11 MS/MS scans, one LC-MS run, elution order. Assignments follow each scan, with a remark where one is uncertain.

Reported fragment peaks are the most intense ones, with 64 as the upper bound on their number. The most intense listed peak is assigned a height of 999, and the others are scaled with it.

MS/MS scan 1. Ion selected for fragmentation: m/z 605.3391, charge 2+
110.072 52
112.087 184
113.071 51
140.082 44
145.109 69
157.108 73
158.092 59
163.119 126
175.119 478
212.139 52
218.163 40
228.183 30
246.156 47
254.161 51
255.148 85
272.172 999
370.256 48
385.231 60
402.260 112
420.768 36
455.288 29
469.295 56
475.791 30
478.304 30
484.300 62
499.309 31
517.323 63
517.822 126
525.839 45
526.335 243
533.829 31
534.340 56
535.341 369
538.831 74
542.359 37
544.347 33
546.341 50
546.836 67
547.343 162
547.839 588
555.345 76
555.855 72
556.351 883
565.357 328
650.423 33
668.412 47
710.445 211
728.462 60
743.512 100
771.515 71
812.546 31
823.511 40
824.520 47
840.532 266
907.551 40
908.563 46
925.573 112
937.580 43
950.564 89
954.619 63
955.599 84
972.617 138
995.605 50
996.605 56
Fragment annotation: y1 at 175.119, y2 at 272.172, b1 at 246.156, b2 at 402.260, b3 at 499.309, b4 at 771.515, y1-H2O at 157.108, y1-NH3 at 158.092, y2-H2O at 254.161, y2-NH3 at 255.148, y5-H3PO4 at 710.445, b2-NH3 at 385.231, b5-H3PO4 at 840.532, b5-H3PO4++ at 420.768, b6-H3PO4 at 937.580, b6-H3PO4++ at 469.295, a1 at 218.163, a4 at 743.512, p-H3PO4++ at 556.351, int PK[+144.1021] at 370.256, immonium R-NH3 at 112.087, whole tag at 145.109
What it could be:
- [+144.1021]-TRPK[+144.1021]S[+79.9663]PR - 95%
Formula: C43[13C]6H89N16[15N]2O15P | Share of listed intensity explained: 51% | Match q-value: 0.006 | Measured neutral mass: 1208.664 Da

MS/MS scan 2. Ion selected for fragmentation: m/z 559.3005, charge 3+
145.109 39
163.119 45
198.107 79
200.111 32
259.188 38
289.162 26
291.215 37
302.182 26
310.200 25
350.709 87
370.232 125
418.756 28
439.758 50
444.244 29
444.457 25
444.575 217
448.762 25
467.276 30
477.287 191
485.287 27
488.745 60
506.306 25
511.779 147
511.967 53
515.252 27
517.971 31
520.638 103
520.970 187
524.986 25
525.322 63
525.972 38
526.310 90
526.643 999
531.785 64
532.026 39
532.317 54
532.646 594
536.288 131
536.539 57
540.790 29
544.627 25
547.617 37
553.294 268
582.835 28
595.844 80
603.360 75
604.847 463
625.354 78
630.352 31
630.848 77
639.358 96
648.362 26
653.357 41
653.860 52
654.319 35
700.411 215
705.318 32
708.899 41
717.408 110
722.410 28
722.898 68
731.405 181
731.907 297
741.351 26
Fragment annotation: y1 at 291.215, y4 at 506.306, y5 at 603.360, y5++ at 302.182, y6 at 700.411, y6++ at 350.709, y8++ at 477.287, y11++ at 604.847, b7++ at 488.745, y11-H2O++ at 595.844, y12-H3PO4++ at 639.358, b2-H3PO4 at 370.232, b5-H3PO4 at 625.354, b5-H2O at 705.318, b6-H3PO4 at 722.410, b7-H3PO4++ at 439.758, p-H3PO4+++ at 526.643, p-H2O+++ at 553.294, whole tag at 145.109
What it could be:
- [+144.1021]-RS[+79.9663]PGTPRPPGASK[+144.1021] - 75%
- [+144.1021]-RSPGT[+79.9663]PRPPGASK[+144.1021] - 20%
The fragments leave the site open.
Measured neutral mass: 1674.880 Da

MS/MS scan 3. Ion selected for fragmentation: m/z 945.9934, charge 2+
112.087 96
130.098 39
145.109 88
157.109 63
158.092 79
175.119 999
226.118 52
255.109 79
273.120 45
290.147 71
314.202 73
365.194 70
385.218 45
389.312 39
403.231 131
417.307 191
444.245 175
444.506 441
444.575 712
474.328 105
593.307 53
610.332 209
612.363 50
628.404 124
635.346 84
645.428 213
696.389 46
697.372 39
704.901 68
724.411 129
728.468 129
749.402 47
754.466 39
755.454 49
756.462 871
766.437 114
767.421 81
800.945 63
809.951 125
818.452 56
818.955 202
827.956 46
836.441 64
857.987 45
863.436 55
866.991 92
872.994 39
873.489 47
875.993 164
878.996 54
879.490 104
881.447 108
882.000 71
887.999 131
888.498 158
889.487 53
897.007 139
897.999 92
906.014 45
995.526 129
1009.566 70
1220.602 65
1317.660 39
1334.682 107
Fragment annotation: y1 at 175.119, y2 at 290.147, y3 at 403.231, b1 at 417.307, b2 at 474.328, b4 at 628.404, b5 at 756.462, y1-H2O at 157.109, y1-NH3 at 158.092, y2-NH3 at 273.120, y3-H2O at 385.218, y6-H2O at 766.437, y6-NH3 at 767.421, b8-H3PO4 at 1009.566, b13-H3PO4++ at 809.951, a1 at 389.312, a5 at 728.468, p-H3PO4++ at 897.007, int PQRLD at 610.332, immonium R-NH3 at 112.087, whole tag at 145.109
What it could be:
- [+144.1021]-K[+144.1021]GPGQPSS[+79.9663]PQRLDR - 75%
- [+144.1021]-K[+144.1021]GPGQPS[+79.9663]SPQRLDR - 20%
The fragments leave the site open.
Measured neutral mass: 1889.972 Da

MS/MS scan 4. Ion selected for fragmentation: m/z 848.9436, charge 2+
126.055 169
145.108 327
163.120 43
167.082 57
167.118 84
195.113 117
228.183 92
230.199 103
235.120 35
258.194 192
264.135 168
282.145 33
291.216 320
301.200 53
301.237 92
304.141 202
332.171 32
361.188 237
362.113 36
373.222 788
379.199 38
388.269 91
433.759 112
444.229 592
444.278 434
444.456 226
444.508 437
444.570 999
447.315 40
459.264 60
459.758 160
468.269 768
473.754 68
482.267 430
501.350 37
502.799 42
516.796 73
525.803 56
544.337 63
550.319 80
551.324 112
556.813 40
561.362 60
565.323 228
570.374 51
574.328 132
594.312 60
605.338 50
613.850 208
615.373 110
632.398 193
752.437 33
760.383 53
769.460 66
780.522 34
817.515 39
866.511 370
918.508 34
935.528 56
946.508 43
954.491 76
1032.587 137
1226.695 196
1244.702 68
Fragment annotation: y1 at 291.216, y2 at 447.315, y3 at 561.362, y4 at 632.398, y5 at 769.460, y6 at 866.511, y6++ at 433.759, b1 at 258.194, b2 at 373.222, y3-NH3 at 544.337, y4-NH3 at 615.373, y5-NH3 at 752.437, y7-H3PO4 at 935.528, y7-H3PO4++ at 468.269, y8-H3PO4 at 1032.587, y8-H3PO4++ at 516.796, y9-H3PO4++ at 565.323, y10-H3PO4 at 1226.695, y10-H3PO4++ at 613.850, a1 at 230.199, int PPS[+79.9663] at 362.113, whole tag at 145.108
What it could be:
- [+144.1021]-LDPPPS[+79.9663]PHANRK[+144.1021] - 99%
Formula: C66[13C]6H118N21[15N]2O22P | Share of listed intensity explained: 43% | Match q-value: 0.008 | Measured neutral mass: 1695.873 Da

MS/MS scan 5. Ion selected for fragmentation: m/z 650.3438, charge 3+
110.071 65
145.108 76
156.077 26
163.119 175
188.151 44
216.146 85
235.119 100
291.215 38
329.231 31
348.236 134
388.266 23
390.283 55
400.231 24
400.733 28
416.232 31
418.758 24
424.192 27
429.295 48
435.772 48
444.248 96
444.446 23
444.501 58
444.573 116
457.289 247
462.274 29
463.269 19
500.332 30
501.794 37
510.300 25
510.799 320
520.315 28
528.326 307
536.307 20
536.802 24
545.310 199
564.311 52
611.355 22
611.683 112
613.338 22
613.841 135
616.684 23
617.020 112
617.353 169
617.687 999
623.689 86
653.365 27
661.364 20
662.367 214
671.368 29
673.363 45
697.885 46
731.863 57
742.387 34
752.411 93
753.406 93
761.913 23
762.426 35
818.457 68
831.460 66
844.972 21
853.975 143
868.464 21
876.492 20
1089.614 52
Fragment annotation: y1 at 291.215, y2 at 348.236, y4 at 564.311, y5++ at 418.758, y6++ at 462.274, y7++ at 510.799, b1 at 216.146, b2 at 329.231, b3 at 457.289, b4 at 528.326, y7-H2O++ at 501.794, y8-H3PO4 at 1089.614, y8-H3PO4++ at 545.310, y9-H3PO4++ at 613.841, y10-H3PO4++ at 662.367, y11-H3PO4++ at 697.885, y12-H3PO4++ at 761.913, y13-H3PO4++ at 818.457, b7-H3PO4 at 831.460, b7-H3PO4++ at 416.232, b12-H3PO4++ at 752.411, a1 at 188.151, a3 at 429.295, a4 at 500.332, p-H3PO4+++ at 617.687, int PH at 235.119, int PSK[+144.1021]TD at 673.363, immonium H at 110.071, whole tag at 145.108, y12-H3PO4++ 13C at 762.426
What it could be:
- [+144.1021]-ALQAPHS[+79.9663]PSK[+144.1021]TDGK[+144.1021] - 99%
Formula: C73[13C]9H138N22[15N]3O27P | Share of listed intensity explained: 67% | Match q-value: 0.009 | Measured neutral mass: 1948.010 Da

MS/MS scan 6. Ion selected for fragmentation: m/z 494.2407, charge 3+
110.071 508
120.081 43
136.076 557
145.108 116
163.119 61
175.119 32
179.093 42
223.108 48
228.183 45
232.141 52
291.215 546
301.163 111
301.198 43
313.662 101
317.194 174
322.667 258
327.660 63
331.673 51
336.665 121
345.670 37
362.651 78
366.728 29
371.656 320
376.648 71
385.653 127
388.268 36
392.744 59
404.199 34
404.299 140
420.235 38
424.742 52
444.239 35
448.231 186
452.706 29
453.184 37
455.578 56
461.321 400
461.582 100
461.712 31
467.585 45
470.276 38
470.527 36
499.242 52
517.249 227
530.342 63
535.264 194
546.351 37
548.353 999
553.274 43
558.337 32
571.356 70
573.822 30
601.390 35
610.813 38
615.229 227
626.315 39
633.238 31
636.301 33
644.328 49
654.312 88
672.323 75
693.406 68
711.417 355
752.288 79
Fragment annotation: y1 at 291.215, y2 at 404.299, y3 at 461.321, y4 at 548.353, y5 at 711.417, y6++ at 424.742, b1 at 232.141, b4 at 633.238, b5++ at 385.653, y4-H2O at 530.342, y5-H2O at 693.406, b2-H3PO4 at 301.163, b3-H3PO4 at 448.231, b4-H3PO4 at 535.264, b4-H2O at 615.229, b5-H3PO4 at 672.323, b5-H2O at 752.288, b5-H3PO4++ at 336.665, b5-H2O++ at 376.648, b7-H3PO4++ at 461.712, p-H3PO4+++ at 461.582, immonium H at 110.071, immonium F at 120.081, immonium Y at 136.076, whole tag at 145.108
What it could be:
- [+144.1021]-SS[+79.9663]FSHYSGLK[+144.1021] - 90%
- [+144.1021]-S[+79.9663]SFSHYSGLK[+144.1021] - 5%
The fragments leave the site open.
Formula: C58[13C]6H98N15[15N]2O21P | Share of listed intensity explained: 67% | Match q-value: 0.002 | Measured neutral mass: 1479.700 Da

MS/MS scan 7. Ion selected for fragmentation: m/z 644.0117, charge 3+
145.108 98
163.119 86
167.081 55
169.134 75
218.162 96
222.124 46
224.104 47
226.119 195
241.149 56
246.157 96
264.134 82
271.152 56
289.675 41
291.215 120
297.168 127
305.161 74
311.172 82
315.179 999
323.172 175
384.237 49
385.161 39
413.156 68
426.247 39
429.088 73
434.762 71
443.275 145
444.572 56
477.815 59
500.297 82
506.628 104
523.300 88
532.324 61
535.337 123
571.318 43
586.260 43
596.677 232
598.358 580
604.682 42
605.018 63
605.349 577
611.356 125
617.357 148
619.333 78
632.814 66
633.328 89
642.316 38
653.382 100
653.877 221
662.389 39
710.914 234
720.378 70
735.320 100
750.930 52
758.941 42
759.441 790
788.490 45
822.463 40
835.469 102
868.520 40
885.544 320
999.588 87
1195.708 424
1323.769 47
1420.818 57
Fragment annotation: y1 at 291.215, y3 at 535.337, y5 at 788.490, y6 at 885.544, y6++ at 443.275, y7 at 999.588, y7++ at 500.297, y9 at 1195.708, y9++ at 598.358, y10 at 1323.769, y10++ at 662.389, y11 at 1420.818, y11++ at 710.914, y12++ at 759.441, y12+++ at 506.628, b1 at 246.157, b2 at 413.156, b5 at 735.320, y6-NH3 at 868.520, y6-NH3++ at 434.762, y10-NH3++ at 653.877, y12-NH3++ at 750.930, b2-H3PO4 at 315.179, a1 at 218.162, a2 at 385.161, p-H3PO4+++ at 611.356, int PQ at 226.119, int PVN at 311.172, int PPQ at 323.172, int PPQPVN at 633.328, whole tag at 145.108
What it could be:
- [+144.1021]-TS[+79.9663]PPQPVNPPRPFK[+144.1021] - 98%
Formula: C80[13C]6H137N22[15N]2O24P | Share of listed intensity explained: 67% | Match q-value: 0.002 | Measured neutral mass: 1929.013 Da

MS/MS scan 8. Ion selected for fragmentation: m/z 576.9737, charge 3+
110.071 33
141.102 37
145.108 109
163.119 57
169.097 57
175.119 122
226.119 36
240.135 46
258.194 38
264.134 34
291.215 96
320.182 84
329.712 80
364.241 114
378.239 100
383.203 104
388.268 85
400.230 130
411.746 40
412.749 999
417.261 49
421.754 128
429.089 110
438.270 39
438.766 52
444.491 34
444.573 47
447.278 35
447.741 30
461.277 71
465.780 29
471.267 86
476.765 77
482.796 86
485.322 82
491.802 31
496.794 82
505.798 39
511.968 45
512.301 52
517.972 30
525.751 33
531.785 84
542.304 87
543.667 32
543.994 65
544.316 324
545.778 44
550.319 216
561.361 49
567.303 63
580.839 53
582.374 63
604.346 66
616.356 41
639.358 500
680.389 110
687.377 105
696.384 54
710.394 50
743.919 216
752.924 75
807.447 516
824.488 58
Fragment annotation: y1 at 175.119, y4 at 400.230, y5 at 471.267, y6 at 542.304, y7 at 639.358, y7++ at 320.182, y8 at 710.394, y9 at 807.447, b1 at 258.194, b3 at 561.361, b4++ at 329.712, b5++ at 378.239, b8++ at 545.778, y4-NH3 at 383.203, y14-H3PO4++ at 687.377, b6-H3PO4 at 824.488, b6-H3PO4++ at 412.749, b7-H3PO4++ at 461.277, b8-H3PO4++ at 496.794, b10-H3PO4++ at 580.839, b11-H3PO4++ at 616.356, p-H3PO4+++ at 544.316, int PA-CO at 141.102, int PA at 169.097, int APG at 226.119, int APA at 240.135, whole tag at 145.108
What it could be:
- [+144.1021]-LFRPPS[+79.9663]PAPAAPGAR - 99%
Formula: C73[13C]3H122N22[15N]O21P | Share of listed intensity explained: 61% | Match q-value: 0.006 | Measured neutral mass: 1727.899 Da

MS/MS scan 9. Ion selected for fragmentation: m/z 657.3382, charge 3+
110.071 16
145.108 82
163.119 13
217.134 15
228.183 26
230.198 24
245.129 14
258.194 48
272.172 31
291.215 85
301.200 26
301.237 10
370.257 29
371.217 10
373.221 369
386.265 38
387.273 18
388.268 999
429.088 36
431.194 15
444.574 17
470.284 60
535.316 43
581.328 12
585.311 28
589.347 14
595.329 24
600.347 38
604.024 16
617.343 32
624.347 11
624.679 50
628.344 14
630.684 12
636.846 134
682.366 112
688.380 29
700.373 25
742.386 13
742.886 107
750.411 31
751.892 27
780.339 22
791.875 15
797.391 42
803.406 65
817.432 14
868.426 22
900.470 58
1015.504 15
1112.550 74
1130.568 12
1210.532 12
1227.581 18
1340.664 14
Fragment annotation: y1 at 291.215, y2 at 388.268, y4 at 600.347, b1 at 258.194, b2 at 373.221, b4 at 617.343, b5 at 688.380, b6 at 803.406, b9++ at 595.329, b12++ at 791.875, y2-H2O at 370.257, y8-H3PO4++ at 535.316, y10-H3PO4++ at 628.344, y12-H3PO4++ at 750.411, b10-H3PO4++ at 636.846, b12-H3PO4++ at 742.886, a1 at 230.198, a4 at 589.347, p-H3PO4+++ at 624.679, int PF-CO at 217.134, int PF at 245.129, int DPFA at 431.194, whole tag at 145.108
What it could be:
- [+144.1021]-LDPFADGGK[+144.1021]T[+79.9663]PDPK[+144.1021] - 98%
Formula: C77[13C]9H137N19[15N]3O28P | Share of listed intensity explained: 73% | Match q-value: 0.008 | Measured neutral mass: 1968.993 Da

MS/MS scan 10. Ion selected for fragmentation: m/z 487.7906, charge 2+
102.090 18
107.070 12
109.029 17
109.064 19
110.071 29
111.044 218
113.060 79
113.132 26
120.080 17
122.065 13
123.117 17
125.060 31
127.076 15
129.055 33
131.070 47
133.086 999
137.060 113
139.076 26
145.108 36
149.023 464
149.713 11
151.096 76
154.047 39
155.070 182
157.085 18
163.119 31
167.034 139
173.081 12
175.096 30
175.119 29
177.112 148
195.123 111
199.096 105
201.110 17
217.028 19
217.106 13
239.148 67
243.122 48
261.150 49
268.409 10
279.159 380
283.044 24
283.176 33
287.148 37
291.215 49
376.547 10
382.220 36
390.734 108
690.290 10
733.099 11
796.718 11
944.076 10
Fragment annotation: y1 at 291.215, whole tag at 145.108
What it could be:
- [+42.0106]-ASLDRVK[+144.1021] - 50%
- none of these - 50%
Measured neutral mass: 973.567 Da

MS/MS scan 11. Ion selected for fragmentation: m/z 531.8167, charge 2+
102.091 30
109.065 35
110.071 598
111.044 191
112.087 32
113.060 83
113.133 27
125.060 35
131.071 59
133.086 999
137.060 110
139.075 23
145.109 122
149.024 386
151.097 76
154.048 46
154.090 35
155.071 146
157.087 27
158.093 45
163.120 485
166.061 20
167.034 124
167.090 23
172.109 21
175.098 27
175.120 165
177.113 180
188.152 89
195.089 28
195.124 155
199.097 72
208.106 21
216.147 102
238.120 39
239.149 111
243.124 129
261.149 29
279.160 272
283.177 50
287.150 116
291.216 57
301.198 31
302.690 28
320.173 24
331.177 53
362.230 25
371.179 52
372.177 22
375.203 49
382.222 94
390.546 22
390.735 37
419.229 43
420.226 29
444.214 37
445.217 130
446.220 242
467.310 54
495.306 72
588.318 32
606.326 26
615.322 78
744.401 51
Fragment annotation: nothing assigned
What it could be: no reliable match
Measured neutral mass: 1061.619 Da

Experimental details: Sample: Homo sapiens. IMAC phosphopeptide enrichment, iTRAQ labelling (metastatic 116/117, parent 114/115), SCX fractionation, reversed-phase LC-MS/MS on LTQ Orbitrap Velos with HCD or CID fragmentation. Sample conditions: strain: HCT116; material: cells; extract: IMAC phosphopeptide enrichment; itraq mix: metastatic clone (116, 117) and non-metastatic parent clone (114, 115). Digestion was done with trypsin. The peptides were measured on LTQ Orbitrap Velos.